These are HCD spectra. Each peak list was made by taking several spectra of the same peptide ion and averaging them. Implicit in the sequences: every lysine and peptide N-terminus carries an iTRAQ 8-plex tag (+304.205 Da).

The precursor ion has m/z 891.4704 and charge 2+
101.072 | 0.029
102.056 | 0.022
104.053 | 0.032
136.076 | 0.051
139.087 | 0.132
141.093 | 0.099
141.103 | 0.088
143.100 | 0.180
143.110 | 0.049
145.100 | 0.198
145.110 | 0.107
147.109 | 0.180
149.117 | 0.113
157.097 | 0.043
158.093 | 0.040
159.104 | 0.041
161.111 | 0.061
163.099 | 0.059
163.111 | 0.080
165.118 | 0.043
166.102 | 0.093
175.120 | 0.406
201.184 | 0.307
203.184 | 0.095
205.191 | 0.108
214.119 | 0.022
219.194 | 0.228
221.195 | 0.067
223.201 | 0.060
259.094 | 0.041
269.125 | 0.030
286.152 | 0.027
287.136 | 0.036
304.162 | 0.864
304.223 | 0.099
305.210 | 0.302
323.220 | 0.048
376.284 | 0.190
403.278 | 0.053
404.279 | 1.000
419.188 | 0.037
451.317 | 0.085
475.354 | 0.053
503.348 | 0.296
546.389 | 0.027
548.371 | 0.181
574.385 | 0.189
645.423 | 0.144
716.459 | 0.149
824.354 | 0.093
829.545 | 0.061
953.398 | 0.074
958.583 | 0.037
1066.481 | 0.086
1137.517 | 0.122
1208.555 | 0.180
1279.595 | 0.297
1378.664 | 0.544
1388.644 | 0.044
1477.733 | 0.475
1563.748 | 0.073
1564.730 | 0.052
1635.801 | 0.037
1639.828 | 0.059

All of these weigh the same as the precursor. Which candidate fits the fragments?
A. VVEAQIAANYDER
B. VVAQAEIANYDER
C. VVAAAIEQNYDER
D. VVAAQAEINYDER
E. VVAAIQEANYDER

Result: C, VVAAAIEQNYDER. b and y ions matched in the spectrum: 7 for A, 9 for B, 17 for C, 11 for D and 11 for E.

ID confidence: 99%
Labelled peaks: Imm-Q = 101.072; Imm-E = 102.056; Imm-Y = 136.076; y1-NH3 = 158.093; y1 = 175.120; int AAA = 214.119; y2-H2O = 286.152; y2-NH3 = 287.136; y2 = 304.162; cleaved tag = 305.210; a1 = 376.284; b1 = 404.279; y3 = 419.188; a2 = 475.354; b2 = 503.348; a3 = 546.389; b3 = 574.385; b4 = 645.423; b5 = 716.459; y6 = 824.354; b6 = 829.545; y7 = 953.398; b7 = 958.583; y8 = 1066.481; y9 = 1137.517; y10 = 1208.555; y11 = 1279.595; y12 = 1378.664